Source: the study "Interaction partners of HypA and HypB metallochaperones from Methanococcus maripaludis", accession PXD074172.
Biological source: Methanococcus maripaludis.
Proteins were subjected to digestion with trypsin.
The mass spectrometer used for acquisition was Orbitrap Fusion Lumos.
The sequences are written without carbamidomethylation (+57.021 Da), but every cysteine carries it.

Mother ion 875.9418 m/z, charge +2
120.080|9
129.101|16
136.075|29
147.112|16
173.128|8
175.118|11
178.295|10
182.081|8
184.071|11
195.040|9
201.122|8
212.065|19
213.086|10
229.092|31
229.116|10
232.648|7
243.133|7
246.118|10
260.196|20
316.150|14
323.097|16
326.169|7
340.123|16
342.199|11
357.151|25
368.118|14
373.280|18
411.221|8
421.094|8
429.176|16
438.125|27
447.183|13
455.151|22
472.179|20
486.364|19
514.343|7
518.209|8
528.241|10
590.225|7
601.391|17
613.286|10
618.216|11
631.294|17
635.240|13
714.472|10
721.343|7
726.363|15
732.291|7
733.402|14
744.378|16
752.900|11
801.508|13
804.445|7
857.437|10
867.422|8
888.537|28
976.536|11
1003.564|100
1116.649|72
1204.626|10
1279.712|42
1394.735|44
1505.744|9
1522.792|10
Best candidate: NNQDYIDSSIDLIIK
Confidence in the match: very strong, 99%
PTMs: none; Theoretical neutral mass: 1749.8785 Da; Error: -5.4 ppm; Bond coverage: 13 of 14; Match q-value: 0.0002
Annotation:
147.112,y1
260.196,y2
373.280,y3
486.364,y4
601.391,y5
714.472,y6
801.508,y7
888.537,y8
1003.564,y9
1116.649,y10
1279.712,y11
1394.735,y12
1522.792,y13
229.092,b2
357.151,b3
472.179,b4
635.240,b5
129.101,y1-H2O
752.900,y13-H2O++
212.065,b2-NH3
340.123,b3-NH3
455.151,b4-NH3
618.216,b5-NH3
173.128,internal SI-CO
201.122,internal SI
229.116,internal ID
316.150,internal IDS
342.199,internal IDL
136.075,imm(Y)